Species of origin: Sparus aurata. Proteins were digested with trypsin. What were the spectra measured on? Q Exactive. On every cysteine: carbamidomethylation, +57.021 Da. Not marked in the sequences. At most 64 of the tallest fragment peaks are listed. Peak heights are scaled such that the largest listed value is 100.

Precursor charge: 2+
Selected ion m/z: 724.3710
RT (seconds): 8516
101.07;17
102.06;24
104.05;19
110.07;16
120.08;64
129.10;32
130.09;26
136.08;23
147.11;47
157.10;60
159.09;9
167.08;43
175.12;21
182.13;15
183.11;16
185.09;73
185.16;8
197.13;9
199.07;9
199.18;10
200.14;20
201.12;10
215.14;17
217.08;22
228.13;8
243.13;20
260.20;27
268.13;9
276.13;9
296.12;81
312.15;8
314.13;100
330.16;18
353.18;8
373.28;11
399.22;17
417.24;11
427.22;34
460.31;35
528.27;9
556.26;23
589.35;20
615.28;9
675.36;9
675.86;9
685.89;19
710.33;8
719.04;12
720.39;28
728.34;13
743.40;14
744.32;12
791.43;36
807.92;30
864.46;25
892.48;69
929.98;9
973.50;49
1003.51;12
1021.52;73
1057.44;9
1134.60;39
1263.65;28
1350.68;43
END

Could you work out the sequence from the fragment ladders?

The precursor m/z of 724.3710 at charge 2+ translates to a neutral mass of 1446.727 Da.

Starting from water plus a proton (19.018), the y series reads from the C-terminus:
y1 147.11: +128.09 = K
y2 260.20: +113.09 = L/I
y3 373.28: +113.08 = L/I
y4 460.31: +87.03 = S
y5 589.35: +129.04 = E
y6 720.39: +131.04 = M
y7 791.43: +71.04 = A
y8 892.48: +101.05 = T
y9 1021.52: +129.04 = E
y10 1134.60: +113.08 = L/I
y11 1263.65: +129.05 = E
y12 1350.68: +87.03 = S
Whole peptide (MH+) minus the last y ion: 97.05 = P

In the b series, reading runs from the N-terminus and begins at a proton (1.007):
b2 185.09: +184.08 = a gap that could be P + S
b3 314.13: +129.04 = E
b4 427.22: +113.09 = L/I
b5 556.26: +129.04 = E
b7 728.34: +172.08 = a gap that could be A + T

Peptide: PSELETAMESLIK | calculated mass: 1446.728 Da. The steps do not tell L from I, so the letters chosen there are not shown by the ladders.

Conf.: 0.99
Peaks accounted for: {"y1": 147.11, "y2": 260.20, "y3": 373.28, "y4": 460.31, "y5": 589.35, "y6": 720.39, "y7": 791.43, "y8": 892.48, "y9": 1021.52, "y10": 1134.60, "y11": 1263.65, "y12": 1350.68, "b2": 185.09, "b3": 314.13, "b4": 427.22, "b5": 556.26, "b7": 728.34, "y1-H2O": 129.10, "y1-NH3": 130.09, "y9-H2O": 1003.51, "b2-H2O": 167.08, "b3-H2O": 296.12, "b7-H2O": 710.33, "b10-H2O": 1057.44, "a2": 157.10, "a4": 399.22, "a5": 528.27, "internal SL-H2O": 183.11, "internal SE-H2O": 199.07, "internal SL": 201.12, "internal EL-CO": 215.14, "internal SE": 217.08, "internal EL": 243.13, "internal SEL-H2O": 312.15, "internal SEL": 330.16, "imm(E)": 102.06, "imm(M)": 104.05}